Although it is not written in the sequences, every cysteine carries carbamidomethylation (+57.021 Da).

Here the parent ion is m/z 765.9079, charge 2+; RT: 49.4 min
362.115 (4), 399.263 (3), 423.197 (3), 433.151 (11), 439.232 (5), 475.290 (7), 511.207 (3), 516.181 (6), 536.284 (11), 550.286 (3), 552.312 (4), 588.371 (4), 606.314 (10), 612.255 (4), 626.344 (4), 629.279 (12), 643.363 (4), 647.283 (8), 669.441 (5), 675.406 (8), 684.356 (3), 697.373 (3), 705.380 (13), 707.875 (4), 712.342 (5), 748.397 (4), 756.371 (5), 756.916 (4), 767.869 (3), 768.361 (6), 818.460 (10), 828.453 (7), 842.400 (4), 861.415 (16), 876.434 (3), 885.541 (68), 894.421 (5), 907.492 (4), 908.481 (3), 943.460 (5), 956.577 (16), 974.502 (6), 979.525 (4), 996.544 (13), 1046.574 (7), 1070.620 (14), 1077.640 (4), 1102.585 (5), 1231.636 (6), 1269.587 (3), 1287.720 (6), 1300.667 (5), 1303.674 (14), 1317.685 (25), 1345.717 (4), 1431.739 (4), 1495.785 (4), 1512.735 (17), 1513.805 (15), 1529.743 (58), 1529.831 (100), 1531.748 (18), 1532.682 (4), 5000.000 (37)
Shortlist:
1. VQADADLLVGATTEK [0.90]
Modifications: none | Elemental formula: C65H111N17O25 | Theoretical neutral mass: 1529.7937 Da | Bonds covered: 6 of 14 | Observed mass: 1529.801 Da | Residues the ladder does not order: A3-A5, D6-L7, G10-K15
What each peak is:
362.115 4 ?
399.263 3 ?
423.197 3 ?
433.151 11 ?
439.232 5 ?
475.290 7 ?
511.207 3 ?
516.181 6 ?
536.284 11 ?
550.286 3 ?
552.312 4 ?
588.371 4 ?
606.314 10 y6
612.255 4 ?
626.344 4 ?
629.279 12 ?
643.363 4 ?
647.283 8 ?
669.441 5 ?
675.406 8 ?
684.356 3 ?
697.373 3 ?
705.380 13 y7
707.875 4 ?
712.342 5 ?
748.397 4 ?
756.371 5 ?
756.916 4 ?
767.869 3 ?
768.361 6 ?
818.460 10 y8
828.453 7 ?
842.400 4 ?
861.415 16 ?
876.434 3 ?
885.541 68 ?
894.421 5 ?
907.492 4 b9-H2O
908.481 3 b9-NH3
943.460 5 ?
956.577 16 ?
974.502 6 ?
979.525 4 ?
996.544 13 ?
1046.574 7 y10
1070.620 14 ?
1077.640 4 ?
1102.585 5 ?
1231.636 6 ?
1269.587 3 ?
1287.720 6 ?
1300.667 5 ?
1303.674 14 y13
1317.685 25 ?
1345.717 4 ?
1431.739 4 y14
1495.785 4 ?
1512.735 17 ?
1513.805 15 ?
1529.743 58 ?
1529.831 100 ?
1531.748 18 ?
1532.682 4 ?
5000.000 37 ?

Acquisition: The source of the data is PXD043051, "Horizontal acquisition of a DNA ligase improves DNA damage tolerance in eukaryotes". Species: Adineta vaga. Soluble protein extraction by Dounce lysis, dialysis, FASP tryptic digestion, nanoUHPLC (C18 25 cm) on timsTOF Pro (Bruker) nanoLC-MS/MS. Sample conditions: material: whole animal soluble protein extract. Proteins were digested with trypsin. MS used: timsTOF Pro.